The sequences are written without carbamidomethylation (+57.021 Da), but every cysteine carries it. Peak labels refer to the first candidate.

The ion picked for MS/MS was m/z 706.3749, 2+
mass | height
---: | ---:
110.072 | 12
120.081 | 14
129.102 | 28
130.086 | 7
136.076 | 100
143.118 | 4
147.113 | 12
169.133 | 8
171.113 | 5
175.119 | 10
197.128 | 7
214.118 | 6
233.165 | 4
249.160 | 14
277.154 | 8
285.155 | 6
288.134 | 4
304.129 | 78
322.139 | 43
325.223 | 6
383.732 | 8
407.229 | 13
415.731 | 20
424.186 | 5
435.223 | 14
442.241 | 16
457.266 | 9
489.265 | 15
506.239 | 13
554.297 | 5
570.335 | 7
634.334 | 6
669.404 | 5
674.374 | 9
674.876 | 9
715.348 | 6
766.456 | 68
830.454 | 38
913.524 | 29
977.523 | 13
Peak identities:
immonium F	120.081
immonium Y	136.076
int(PV-28)	169.133
y1	175.119
int(PV)	197.128
int(YI-28)	249.160
int(YI)	277.154
b3-18	304.129
b3	322.139
int(PVK)	325.223
y7-64^2+	383.732
a4	407.229
y7^2+	415.731
b4	435.223
y4-64	442.241
y8-64^2+	457.266
y8^2+	489.265
y4	506.239
y5-64	570.335
y5	634.334
y6-64	669.404
precursor-64^2+	674.374
precursor-64^2+ iso1	674.876
y7-64	766.456
y7	830.454
y8-64	913.524
y8	977.523
Candidates:
  GTYIFPVKPSM[+15.9949]R [99%]
Modifications: oxidation on M11
Molecular formula: C65H102N16O17S
Calculated monoisotopic mass: 1410.7330 Da
Matched intensity: 85%
Bond coverage: 6 of 11
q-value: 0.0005

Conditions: The protease used was trypsin. MS2 spectra: HCD, acquired on Q Exactive.